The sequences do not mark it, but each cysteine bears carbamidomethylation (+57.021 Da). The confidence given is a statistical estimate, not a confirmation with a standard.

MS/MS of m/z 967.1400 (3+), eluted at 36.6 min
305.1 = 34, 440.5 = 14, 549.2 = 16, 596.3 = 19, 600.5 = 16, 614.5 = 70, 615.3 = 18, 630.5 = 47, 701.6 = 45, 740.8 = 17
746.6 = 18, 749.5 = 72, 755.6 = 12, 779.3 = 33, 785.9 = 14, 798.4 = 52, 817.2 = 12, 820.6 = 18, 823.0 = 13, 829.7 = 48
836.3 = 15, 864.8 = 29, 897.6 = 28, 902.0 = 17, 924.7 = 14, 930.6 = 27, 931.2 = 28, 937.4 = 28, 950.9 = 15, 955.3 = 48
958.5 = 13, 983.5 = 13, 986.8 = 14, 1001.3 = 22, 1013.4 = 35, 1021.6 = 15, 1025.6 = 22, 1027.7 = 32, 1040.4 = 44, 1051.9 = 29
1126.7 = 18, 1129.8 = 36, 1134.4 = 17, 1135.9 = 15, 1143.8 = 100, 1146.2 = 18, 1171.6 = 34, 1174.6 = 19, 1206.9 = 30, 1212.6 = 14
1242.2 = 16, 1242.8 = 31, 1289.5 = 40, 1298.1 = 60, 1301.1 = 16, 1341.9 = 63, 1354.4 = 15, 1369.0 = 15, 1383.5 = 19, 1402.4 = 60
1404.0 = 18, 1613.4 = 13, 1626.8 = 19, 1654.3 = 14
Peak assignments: 305.1 y3 +SAK | 614.5 y6 +PIV | 1027.7 y11 | 1126.7 y12 +V | 749.5 y16²⁺ | 829.7 y17²⁺ +C | 864.8 y18²⁺ +A | 930.6 y19²⁺ +M | 986.8 y20²⁺ +L | 1051.9 y21²⁺ +E | 798.4 b7 | 1040.4 b9 +EL | 1171.6 b10 +M | 1242.8 b11 +A | 1402.4 b12 +C | 779.3 b14²⁺ +PG | 937.4 b17²⁺ +GCV | 1143.8 b22²⁺ | 1298.1 b25²⁺ +PIV | 1341.9 b26²⁺ +S | 596.3 y6-H2O | 820.6 y17-H2O²⁺ | 615.3 y6 13C
Match: LADTHFIELMACPGGCVNGGGQPIVSAK
How sure: fairly high
Monoisotopic mass: 2898.3827 Da | Cleavages seen: 12 of 27 | Measured neutral mass: 2898.398 Da

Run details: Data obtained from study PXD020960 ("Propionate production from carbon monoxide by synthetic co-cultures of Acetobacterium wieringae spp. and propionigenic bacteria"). The study covers Acetobacterium wieringae and Anaerotignum neopropionicum DSM 3847. Cell pellets lysed in SDS buffer with sonication; 60 µg protein run shortly on SDS-PAGE, lane cut into four slices, reduced, alkylated, in-gel trypsin digested, C18 cleanup; nanoLC C18 reversed phase, LTQ-Orbitrap XL positive mode, data-dependent CID MS/MS, label-free quantitation. The sample: strain: Acetobacterium wieringae strain JM + Anaerotignum neopropionicum DSM 3847; material: cell pellet; treatment: carbon monoxide with 20 mM acetate; medium: basal medium with 1 mM formate, 0.1 g/L yeast extract, 20 mM acetate, CO/N2/CO2 (50:30:20) headspace; time: day 4; extract: SDS lysate, in-gel trypsin digest; fraction: gel slice 2. The digest was prepared with trypsin. MS/MS fragmentation: CID. Fragment m/z values are accurate only to about 0.5.